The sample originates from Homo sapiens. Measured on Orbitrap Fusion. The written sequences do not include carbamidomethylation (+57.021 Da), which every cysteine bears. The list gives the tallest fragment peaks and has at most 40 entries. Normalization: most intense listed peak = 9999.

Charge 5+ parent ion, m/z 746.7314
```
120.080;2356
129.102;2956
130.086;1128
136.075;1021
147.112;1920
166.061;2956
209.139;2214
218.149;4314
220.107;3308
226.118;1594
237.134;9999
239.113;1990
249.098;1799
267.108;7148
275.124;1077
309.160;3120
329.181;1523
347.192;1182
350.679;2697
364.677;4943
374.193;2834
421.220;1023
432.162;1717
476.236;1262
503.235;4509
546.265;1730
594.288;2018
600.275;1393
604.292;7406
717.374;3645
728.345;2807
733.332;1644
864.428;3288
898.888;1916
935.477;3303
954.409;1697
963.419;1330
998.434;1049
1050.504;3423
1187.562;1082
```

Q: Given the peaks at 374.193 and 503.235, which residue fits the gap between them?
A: The observed gap, 129.042, agrees with the residue mass of glutamate (E), 129.043.

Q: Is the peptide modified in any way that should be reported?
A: Yes. Modification entry: phosphorylation on S17.

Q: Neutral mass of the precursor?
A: Taking the proton mass 1.00728 off the m/z and then multiplying by 5 gives 3728.621 Da.

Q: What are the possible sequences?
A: VHHEPQLSDKVHNDAQS[Phospho]FDYDHDAFLGAEEAK - 95%

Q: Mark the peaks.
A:
120.080 → imm F
129.102 → y1-H2O
130.086 → y1-NH3
136.075 → imm Y
147.112 → y1
209.139 → a2
218.149 → y2
226.118 → int(PQ)
237.134 → b2
239.113 → int(HE-CO)
249.098 → int(HE-H2O)
267.108 → int(HE)
275.124 → int(HH)
329.181 → y3-H2O
347.192 → y3
350.679 → y7-NH3++
364.677 → b6++
374.193 → b3
421.220 → b7++
476.236 → y4
503.235 → b4
546.265 → b14+++
594.288 → y11++
604.292 → y6
717.374 → y7
728.345 → b6
733.332 → y13++
898.888 → y16-H3PO4++
935.477 → y9
998.434 → y18-H3PO4++
1050.504 → y10
1187.562 → y11

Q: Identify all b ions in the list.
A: b2, b3, b4, b6, b7 and b14.

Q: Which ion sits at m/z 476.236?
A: m/z 476.236 is assigned as y4, that is, the last 4 residues (EEAK), charge 1+.